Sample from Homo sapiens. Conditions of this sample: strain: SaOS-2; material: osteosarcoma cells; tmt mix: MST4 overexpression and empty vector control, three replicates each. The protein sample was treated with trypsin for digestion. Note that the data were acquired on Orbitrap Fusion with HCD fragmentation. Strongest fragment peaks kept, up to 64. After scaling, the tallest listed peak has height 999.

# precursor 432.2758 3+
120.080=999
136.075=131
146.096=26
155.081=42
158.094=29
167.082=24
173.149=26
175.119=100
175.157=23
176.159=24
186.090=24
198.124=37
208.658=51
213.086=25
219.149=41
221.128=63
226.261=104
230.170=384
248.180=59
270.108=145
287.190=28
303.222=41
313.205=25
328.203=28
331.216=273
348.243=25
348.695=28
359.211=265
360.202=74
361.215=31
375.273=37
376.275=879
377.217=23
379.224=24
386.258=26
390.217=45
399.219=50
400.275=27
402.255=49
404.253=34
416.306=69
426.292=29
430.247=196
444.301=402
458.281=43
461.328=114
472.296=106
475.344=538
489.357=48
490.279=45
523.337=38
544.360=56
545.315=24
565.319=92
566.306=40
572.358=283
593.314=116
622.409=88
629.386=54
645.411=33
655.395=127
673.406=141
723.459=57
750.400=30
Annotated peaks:
  376.275 y1
  475.344 y2
  622.409 y3
  723.459 y4
  331.216 b1
  444.301 b2
  572.358 b3
  673.406 b4
  426.292 b2-H2O
  655.395 b4-H2O
  303.222 a1
  416.306 a2
  544.360 a3
  645.411 a4
  120.080 Imm-F
  230.170 whole tag
Candidate sequences: {"[+229.1629]-TIQTFVK[+229.1629]": "99%"}
Calculated monoisotopic mass: 1293.8062 Da | Precursor mass error: -0.5 ppm | Backbone bonds with an ion: 6 of 6 | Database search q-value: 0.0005 | Organism: Homo sapiens | Observed mass: 1293.806 Da | Order not shown by the fragments: none